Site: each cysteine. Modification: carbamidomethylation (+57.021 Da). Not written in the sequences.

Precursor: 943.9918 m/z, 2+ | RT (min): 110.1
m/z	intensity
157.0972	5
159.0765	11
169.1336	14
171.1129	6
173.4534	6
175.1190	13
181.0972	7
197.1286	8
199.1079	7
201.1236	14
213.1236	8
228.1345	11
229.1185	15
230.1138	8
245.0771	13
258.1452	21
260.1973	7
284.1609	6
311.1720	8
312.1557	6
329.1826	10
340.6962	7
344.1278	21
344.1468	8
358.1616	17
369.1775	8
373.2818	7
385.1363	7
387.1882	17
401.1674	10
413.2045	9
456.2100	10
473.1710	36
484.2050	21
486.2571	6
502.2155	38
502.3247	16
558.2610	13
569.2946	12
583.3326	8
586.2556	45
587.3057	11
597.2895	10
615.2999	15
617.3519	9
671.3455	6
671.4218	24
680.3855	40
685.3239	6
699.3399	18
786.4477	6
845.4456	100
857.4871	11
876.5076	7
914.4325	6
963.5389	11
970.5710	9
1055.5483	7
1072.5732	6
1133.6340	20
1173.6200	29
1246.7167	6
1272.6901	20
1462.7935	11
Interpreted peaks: 159.0765 b(2); 258.1452 b(3); 260.1973 y(2); 311.1720 int. VTQ-H2O; 329.1826 int. VTQ; 344.1278 int. PMD; 344.1468 int. VED; 358.1616 int. EDI; 369.1775 b(4)-H2O; 373.2818 y(3); 387.1882 b(4); 401.1674 int. GVED; 473.1710 int. PMDE; 484.2050 b(5)-H2O; 502.2155 b(5); 502.3247 y(4); 586.2556 int. PMDEL; 587.3057 a(6); 597.2895 b(6)-H2O; 615.2999 b(6); 617.3519 y(5); 699.3399 int. PMDELI; 845.4456 y(7); 1055.5483 y(9)-NH3; 1072.5732 y(9); 1173.6200 y(10); 1272.6901 y(11)
Suggested sequence: TGVEDIVTQVPMDELIK (99%)
Elemental formula: C82H139N19O29S | Monoisotopic mass: 1885.9707 Da | Share of listed intensity explained: 58% | Bond coverage: 12 of 16 | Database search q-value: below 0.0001 | Precursor neutral mass: 1885.969 Da | Order not fixed by the main ion series: T1-G2, Q9-V10, P11-M12, I16-K17

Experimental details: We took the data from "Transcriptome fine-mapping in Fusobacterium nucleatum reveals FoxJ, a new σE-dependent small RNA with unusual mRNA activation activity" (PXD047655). The biological material was derived from Fusobacterium nucleatum subsp. nucleatum ATCC 23726. Conditions of this sample: strain: ATCC 23726; material: cells; genome: NZ_CP028109.1. Digestion protease: trypsin. Tandem mass spectra were obtained on Orbitrap Fusion by means of HCD fragmentation.